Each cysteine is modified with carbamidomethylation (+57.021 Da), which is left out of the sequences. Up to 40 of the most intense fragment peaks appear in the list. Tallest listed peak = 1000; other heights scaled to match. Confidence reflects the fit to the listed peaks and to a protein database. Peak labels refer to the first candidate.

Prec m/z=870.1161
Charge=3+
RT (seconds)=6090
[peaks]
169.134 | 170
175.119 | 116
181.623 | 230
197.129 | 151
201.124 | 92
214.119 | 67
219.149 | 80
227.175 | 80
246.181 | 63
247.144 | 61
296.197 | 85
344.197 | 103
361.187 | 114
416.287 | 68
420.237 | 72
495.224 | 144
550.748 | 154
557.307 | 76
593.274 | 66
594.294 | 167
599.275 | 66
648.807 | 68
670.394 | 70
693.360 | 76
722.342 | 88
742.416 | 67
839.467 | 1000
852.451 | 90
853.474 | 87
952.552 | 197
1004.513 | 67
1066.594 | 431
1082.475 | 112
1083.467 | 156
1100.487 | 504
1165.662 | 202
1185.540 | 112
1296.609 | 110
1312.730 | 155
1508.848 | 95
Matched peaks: 169.134 [int(PV-CO)], 197.129 [int(PV)], 201.124 [b2], 214.119 [int(VN)], 219.149 [int(VF-CO)], 246.181 [y2], 247.144 [int(VF)], 296.197 [b3-H2O], 344.197 [int(PVF)], 361.187 [int(FVN)], 416.287 [y4], 420.237 [y7(2+)], 495.224 [int(PYYA)], 557.307 [int(PVFVN)], 594.294 [int(PYYAV)], 670.394 [int(PVFVNL)], 693.360 [int(PYYAVV)], 742.416 [y6], 839.467 [y7], 952.552 [y8], 1066.594 [y9], 1082.475 [b10-H2O], 1083.467 [b10-NH3], 1100.487 [b10], 1165.662 [y10], 1296.609 [b12], 1312.730 [y11], 1508.848 [y13]
Matches:
* VTIEDQNDNAPVFVNLPYYAVVK 90%
Mods: none
Calculated monoisotopic mass: 2607.3221 Da
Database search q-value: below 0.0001
Precursor neutral mass: 2607.326 Da

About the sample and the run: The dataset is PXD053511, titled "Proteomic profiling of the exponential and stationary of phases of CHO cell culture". The sample was taken from Cricetulus griseus. Sample details: strain: CHO-K1GS (non-antibody producing); material: cell pellet; medium: CD FortiCHO with 4 mM L-glutamine; treatment: cycloheximide before harvest; dose: 100 µg/ml for 5 min; time: 96 h (exponential phase). Proteins were digested with trypsin. Instrument and fragmentation method: Orbitrap Eclipse, HCD.